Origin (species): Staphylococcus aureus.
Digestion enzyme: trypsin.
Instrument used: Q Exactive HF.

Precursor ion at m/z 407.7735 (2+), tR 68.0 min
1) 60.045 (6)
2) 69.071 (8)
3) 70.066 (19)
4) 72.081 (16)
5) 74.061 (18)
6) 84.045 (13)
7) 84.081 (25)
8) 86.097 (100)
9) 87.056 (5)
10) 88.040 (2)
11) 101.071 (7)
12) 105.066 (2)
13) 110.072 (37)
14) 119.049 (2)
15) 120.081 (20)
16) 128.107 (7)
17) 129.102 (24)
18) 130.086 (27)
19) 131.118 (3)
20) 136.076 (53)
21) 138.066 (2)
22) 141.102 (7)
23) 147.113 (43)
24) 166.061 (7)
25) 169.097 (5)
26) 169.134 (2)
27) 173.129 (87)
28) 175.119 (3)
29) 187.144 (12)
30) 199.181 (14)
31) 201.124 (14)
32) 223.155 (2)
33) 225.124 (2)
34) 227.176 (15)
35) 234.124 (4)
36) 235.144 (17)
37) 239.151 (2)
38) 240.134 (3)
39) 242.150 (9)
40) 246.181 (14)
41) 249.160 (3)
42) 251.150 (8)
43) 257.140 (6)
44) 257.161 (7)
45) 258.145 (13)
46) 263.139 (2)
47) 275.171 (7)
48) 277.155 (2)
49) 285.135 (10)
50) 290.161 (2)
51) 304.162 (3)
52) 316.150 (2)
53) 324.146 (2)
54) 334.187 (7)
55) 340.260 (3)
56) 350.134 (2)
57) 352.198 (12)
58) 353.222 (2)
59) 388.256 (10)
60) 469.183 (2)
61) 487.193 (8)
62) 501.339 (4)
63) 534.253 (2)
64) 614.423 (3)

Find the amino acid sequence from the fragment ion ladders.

The precursor sits at m/z 407.7735 with charge 2+, so the neutral mass is 813.532 Da.

y ladder (C-terminus first), start = water + proton (19.018):
y1 147.113: +128.095 = K
y2 275.171: +128.058 = Q
y3 388.256: +113.085 = L/I
y4 501.339: +113.083 = L/I
y5 614.423: +113.084 = L/I
Going from the last y ion to the whole peptide (MH+): 200.12 = possibly L/I + S, or T + V

Result: {200.12}LLLQK, incomplete where a mass is shown. L stands for leucine or isoleucine, which have the same mass.

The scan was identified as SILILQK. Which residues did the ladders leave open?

The gap of 200.12 is SI, calculated 200.116.
Its calculated mass is 813.532 Da, and the precursor gives 813.532.

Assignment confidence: high
Identified fragments: 60.045 a1 | 84.045 imm. Q-NH3 | 84.081 imm. K-NH3 | 86.097 imm. L/I | 101.071 imm. Q | 129.102 y1-H2O | 130.086 y1-NH3 | 147.113 y1 | 173.129 a2 | 199.181 internal IL-CO | 201.124 b2 | 227.176 internal IL | 242.150 internal LQ | 257.161 y2-H2O | 258.145 y2-NH3 | 275.171 y2 | 340.260 internal ILI | 388.256 y3 | 501.339 y4 | 614.423 y5